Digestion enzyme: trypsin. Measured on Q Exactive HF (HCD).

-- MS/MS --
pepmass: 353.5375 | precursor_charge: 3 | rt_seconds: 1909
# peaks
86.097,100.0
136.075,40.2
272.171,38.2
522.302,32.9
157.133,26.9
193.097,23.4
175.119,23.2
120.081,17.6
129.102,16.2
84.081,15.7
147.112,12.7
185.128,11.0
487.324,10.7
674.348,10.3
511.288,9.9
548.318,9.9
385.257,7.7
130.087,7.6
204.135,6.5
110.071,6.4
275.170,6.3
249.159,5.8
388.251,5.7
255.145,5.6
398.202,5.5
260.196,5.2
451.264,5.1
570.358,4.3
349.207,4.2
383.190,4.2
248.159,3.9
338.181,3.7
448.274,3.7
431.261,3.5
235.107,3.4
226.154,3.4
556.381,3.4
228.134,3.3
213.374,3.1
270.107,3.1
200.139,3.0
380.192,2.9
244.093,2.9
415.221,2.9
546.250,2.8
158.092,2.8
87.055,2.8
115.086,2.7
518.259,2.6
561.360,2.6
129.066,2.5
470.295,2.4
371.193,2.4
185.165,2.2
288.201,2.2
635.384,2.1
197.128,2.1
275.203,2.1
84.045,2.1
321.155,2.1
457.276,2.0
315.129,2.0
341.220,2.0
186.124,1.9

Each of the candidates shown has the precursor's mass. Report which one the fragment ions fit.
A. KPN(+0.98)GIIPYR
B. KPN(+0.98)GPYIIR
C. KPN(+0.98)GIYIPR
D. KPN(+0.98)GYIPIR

Best fit: C

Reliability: confident
Fragment annotation:
175.119 y1
272.171 y2
385.257 y3
548.318 y4
226.154 b2
398.202 b4
511.288 b5
674.348 b6
158.092 y1-NH3
255.145 y2-NH3
380.192 b4-H2O
270.107 internal-PN(+0.98)G
383.190 internal-PN(+0.98)GI
546.250 internal-PN(+0.98)GIY
84.081 imm K-NH3
86.097 imm L/I
136.075 imm Y